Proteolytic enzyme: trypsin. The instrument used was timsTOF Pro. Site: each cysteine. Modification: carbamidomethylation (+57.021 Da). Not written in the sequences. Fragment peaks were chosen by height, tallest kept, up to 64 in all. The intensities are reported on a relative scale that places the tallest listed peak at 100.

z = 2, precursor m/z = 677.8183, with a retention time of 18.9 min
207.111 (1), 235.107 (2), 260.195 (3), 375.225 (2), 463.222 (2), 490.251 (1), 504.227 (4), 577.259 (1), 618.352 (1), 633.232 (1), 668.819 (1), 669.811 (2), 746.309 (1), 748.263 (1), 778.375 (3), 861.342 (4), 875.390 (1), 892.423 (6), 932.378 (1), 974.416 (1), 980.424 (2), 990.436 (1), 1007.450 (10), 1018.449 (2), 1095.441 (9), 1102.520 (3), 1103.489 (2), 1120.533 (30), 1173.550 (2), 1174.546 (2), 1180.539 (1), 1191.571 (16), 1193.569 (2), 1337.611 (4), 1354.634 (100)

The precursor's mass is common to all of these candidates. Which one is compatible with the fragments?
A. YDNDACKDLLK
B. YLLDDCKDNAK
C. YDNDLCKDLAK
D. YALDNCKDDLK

D; YALDNCKDDLK. Series b and y, matched ions: 3 for A, 1 for B, 1 for C and 15 for D.

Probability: 99%
Peaks accounted for: 207.111: a2, 235.107: b2, 260.195: y2, 375.225: y3, 463.222: b4, 490.251: y4, 504.227: y8^2+, 577.259: b5, 618.352: y5, 668.819: precursor-H2O^2+, 778.375: y6, 875.390: y7-NH3, 892.423: y7, 980.424: b8, 990.436: y8-NH3, 1007.450: y8, 1095.441: b9, 1102.520: y9-H2O, 1103.489: y9-NH3, 1120.533: y9, 1173.550: y10-H2O, 1174.546: y10-NH3, 1191.571: y10, 1354.634: precursor